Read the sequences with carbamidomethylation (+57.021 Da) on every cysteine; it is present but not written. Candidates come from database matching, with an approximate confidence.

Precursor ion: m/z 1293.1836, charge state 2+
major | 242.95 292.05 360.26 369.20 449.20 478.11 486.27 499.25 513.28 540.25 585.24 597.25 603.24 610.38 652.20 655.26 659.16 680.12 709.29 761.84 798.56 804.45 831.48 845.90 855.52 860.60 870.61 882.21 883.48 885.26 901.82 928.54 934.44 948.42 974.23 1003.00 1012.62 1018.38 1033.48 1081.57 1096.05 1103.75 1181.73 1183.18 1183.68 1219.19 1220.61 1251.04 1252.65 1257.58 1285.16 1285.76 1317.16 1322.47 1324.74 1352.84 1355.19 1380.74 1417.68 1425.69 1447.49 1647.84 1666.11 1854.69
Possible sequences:
#1 DASLIQARPEGIEGIGFVGEVSNVK (high)
Modifications: none
Calculated monoisotopic mass: 2584.3497 Da
Mass error: +1.1 ppm
Explained intensity: 14%
Bond coverage: 5 of 24
From protein: Acetylglutamate kinase (argB, Q116Q9)
Matched peaks:
y3+: 360.26
b4-H2O+: 369.20
b6-H2O+: 610.38
y8+: 831.48
b8+: 855.52
b9-H2O+: 934.44
b10+: 1081.57
b13+: 1380.74

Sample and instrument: The sample derives from Trichodesmium erythraeum IMS101. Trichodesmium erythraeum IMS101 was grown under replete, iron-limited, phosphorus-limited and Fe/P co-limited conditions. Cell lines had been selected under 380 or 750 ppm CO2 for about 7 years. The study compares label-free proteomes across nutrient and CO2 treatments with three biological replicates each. Experimental condition: strain: IMS101. Proteins were cut into peptides with trypsin. The measurements were made on Orbitrap Fusion. Low-resolution MS/MS; allow 0.5 m/z on fragment masses.